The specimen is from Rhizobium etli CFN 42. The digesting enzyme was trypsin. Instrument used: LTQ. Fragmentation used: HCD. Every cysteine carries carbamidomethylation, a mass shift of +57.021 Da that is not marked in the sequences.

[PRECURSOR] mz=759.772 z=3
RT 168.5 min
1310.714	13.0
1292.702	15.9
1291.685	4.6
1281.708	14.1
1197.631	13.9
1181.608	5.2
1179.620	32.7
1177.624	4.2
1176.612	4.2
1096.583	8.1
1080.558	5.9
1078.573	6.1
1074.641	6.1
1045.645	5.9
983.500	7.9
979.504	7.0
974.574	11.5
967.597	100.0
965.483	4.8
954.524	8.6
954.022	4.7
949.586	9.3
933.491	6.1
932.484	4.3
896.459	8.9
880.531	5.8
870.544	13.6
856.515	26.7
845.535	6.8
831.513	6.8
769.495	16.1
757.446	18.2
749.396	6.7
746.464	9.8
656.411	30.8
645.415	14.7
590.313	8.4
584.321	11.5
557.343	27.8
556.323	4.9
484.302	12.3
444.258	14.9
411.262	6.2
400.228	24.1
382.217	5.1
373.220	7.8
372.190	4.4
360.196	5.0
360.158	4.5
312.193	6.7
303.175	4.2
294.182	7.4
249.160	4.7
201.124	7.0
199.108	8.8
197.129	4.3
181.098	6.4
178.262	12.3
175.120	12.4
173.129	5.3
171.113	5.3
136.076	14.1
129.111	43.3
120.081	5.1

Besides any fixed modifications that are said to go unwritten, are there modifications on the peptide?
Nope.

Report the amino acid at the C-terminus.
Arginine (R)

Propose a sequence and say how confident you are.
VTSPNHLFSITIPTIVIAPTR
Probability: 99%

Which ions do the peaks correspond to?
120.081  Imm-F
171.113  int(PT-CO)
173.129  a2
175.120  y1
181.098  int(PT-H2O)
199.108  int(PT)
201.124  b2
294.182  int(TIP-H2O)
312.193  int(TIP)
373.220  y3
411.262  int(PTIV)
444.258  y4
484.302  y9^2
557.343  y5
590.313  b11-H2O^2
656.411  y6
749.396  b7
769.495  y7
870.544  y8
896.459  b8
949.586  y9-H2O
965.483  b9-H2O
967.597  y9
983.500  b9
1078.573  b10-H2O
1096.583  b10
1179.620  b11-H2O
1197.631  b11
1292.702  b12-H2O
1310.714  b12

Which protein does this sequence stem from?
Lysophospholipase L2 protein (pldB, Q2K4A8), residues 238 to 258.

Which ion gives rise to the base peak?
The ion observed at m/z 967.597 is y9. It represents the last 9 residues (PTIVIAPTR), charge 1+.

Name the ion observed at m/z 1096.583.
m/z 1096.583 is identified as b10, representing the first 10 residues (VTSPNHLFSI), charge 1+.